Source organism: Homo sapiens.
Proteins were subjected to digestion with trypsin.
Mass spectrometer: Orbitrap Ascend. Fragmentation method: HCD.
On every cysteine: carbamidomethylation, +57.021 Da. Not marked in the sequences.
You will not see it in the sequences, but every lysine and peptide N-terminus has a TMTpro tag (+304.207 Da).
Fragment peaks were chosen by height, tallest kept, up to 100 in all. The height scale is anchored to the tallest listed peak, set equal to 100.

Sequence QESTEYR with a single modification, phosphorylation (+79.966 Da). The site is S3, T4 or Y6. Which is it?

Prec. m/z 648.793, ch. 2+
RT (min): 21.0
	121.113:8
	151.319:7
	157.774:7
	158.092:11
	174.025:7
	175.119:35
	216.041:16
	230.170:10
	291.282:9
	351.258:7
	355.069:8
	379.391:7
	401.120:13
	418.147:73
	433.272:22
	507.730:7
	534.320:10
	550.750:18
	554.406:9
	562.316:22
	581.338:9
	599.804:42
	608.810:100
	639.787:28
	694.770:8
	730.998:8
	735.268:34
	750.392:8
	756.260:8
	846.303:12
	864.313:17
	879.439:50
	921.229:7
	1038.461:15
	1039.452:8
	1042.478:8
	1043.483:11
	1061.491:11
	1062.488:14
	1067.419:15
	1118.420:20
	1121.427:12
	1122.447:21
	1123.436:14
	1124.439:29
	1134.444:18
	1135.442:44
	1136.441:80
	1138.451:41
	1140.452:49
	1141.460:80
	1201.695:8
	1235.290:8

There is a fit between y2 at 418.147, b4 at 750.392 and b5 at 879.439 and Y6, and none between y2 at 418.147, b4 at 750.392 and b5 at 879.439 and T4. Checked against y2 at 418.147, b4 at 750.392 and b5 at 879.439: Y6 fits, no fit for S3. The peptide is QESTEY[+79.9663]R, with the modification on Y6.

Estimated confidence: secure
Annotated peaks:
418.147 y2
879.439 b5
599.804 precursor-H3PO4++
175.119 y1
735.268 y5
639.787 precursor-H2O++
562.316 b2
433.272 b1
864.313 y6
216.041 imm(Y(ph))
401.120 y2-NH3
846.303 y6-H2O
158.092 y1-NH3
534.320 a2
750.392 b4